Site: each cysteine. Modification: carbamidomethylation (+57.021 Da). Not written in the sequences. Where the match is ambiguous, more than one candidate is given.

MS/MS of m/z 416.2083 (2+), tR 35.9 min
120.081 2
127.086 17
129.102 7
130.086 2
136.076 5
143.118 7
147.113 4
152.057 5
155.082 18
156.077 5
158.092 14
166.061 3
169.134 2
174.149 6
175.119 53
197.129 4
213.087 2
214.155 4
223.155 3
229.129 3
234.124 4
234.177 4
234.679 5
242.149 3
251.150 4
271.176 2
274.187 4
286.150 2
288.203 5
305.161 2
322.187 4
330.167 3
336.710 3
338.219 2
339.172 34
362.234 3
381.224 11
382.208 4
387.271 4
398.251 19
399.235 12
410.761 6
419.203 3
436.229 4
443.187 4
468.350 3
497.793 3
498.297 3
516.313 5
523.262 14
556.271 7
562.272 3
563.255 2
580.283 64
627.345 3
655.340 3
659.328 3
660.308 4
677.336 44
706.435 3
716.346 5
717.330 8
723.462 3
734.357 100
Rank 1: PGPGSNFR (almost certain, 99%)
Modified residues: none | Theoretical neutral mass: 830.4035 Da | Precursor error: -1.7 ppm | Intensity explained: 68% | Taxon: Homo sapiens | Observed mass: 830.402 Da | Order taken from the database: none
Fragment matches:
120.081 2 imm(F)
127.086 17 a(2)
129.102 7 n/a
130.086 2 n/a
136.076 5 n/a
143.118 7 n/a
147.113 4 n/a
152.057 5 n/a
155.082 18 b(2)
156.077 5 n/a
158.092 14 y(1)-NH3
166.061 3 n/a
169.134 2 n/a
174.149 6 n/a
175.119 53 y(1)
197.129 4 n/a
213.087 2 n/a
214.155 4 n/a
223.155 3 n/a
229.129 3 n/a
234.124 4 b(3)-H2O
234.177 4 n/a
234.679 5 n/a
242.149 3 n/a
251.150 4 n/a
271.176 2 n/a
274.187 4 n/a
286.150 2 n/a
288.203 5 n/a
305.161 2 y(2)-NH3
322.187 4 y(2)
330.167 3 y(6)-H2O++
336.710 3 n/a
338.219 2 n/a
339.172 34 y(6)++
362.234 3 n/a
381.224 11 n/a
382.208 4 n/a
387.271 4 n/a
398.251 19 n/a
399.235 12 n/a
410.761 6 n/a
419.203 3 y(3)-NH3
436.229 4 y(3)
443.187 4 n/a
468.350 3 n/a
497.793 3 n/a
498.297 3 n/a
516.313 5 n/a
523.262 14 y(4)
556.271 7 n/a
562.272 3 y(5)-H2O
563.255 2 y(5)-NH3
580.283 64 y(5)
627.345 3 n/a
655.340 3 n/a
659.328 3 y(6)-H2O
660.308 4 y(6)-NH3
677.336 44 y(6)
706.435 3 n/a
716.346 5 y(7)-H2O
717.330 8 y(7)-NH3
723.462 3 n/a
734.357 100 y(7)

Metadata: Material from Homo sapiens was analysed. The sample: clinical group: histologically normal; time: fetal; material: brain; extract: basic reversed-phase peptide fractionation; method: basic reversed-phase fractionation, LTQ Orbitrap Elite; fraction: 15. The experiment used HCD for fragmentation.